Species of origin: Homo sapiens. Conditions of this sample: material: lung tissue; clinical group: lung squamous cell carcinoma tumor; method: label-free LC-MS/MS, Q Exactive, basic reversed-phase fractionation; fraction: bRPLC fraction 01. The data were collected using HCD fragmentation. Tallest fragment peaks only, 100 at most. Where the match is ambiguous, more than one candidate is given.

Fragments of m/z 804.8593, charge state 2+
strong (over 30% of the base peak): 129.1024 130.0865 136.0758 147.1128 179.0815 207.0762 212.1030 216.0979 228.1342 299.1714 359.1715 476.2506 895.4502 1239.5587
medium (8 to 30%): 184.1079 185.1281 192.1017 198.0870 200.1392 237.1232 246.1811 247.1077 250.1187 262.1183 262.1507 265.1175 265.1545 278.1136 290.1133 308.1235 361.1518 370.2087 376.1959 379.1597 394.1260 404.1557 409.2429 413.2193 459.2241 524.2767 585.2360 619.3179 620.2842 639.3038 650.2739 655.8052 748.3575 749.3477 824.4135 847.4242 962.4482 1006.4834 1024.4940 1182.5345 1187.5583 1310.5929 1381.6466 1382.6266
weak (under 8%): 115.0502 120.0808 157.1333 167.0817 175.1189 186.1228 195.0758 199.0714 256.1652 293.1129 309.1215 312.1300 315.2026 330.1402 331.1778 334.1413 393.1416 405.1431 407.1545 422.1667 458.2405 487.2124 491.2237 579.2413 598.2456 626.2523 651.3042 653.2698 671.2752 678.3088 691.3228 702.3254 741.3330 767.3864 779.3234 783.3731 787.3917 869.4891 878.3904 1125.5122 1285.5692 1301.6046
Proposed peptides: {"(+43.01)-YTNYEAGKDDYVK": "firm"}
Mods: carbamylation on the N-terminus | Monoisotopic mass: 1607.7104 Da | Matched intensity: 40% | Measured neutral mass: 1607.704 Da | Residues the ladder does not order: none
Peaks accounted for:
129.10: y1-H2O
130.09: y1-NH3
136.08: imm Y
147.11: y1
179.08: a1
207.08: b1
246.18: y2
290.11: b2-H2O
308.12: b2
361.15: internal TNY-H2O
379.16: internal TNY
394.13: internal DDY
404.16: b3-H2O
405.14: b3-NH3
407.15: internal NYE
409.24: y3
422.17: b3
524.28: y4
585.24: b4
639.30: y5
651.30: y11(2+)
767.39: y6
824.41: y7
895.45: y8
1006.48: y9-H2O
1024.49: y9
1187.56: y10
1301.60: y11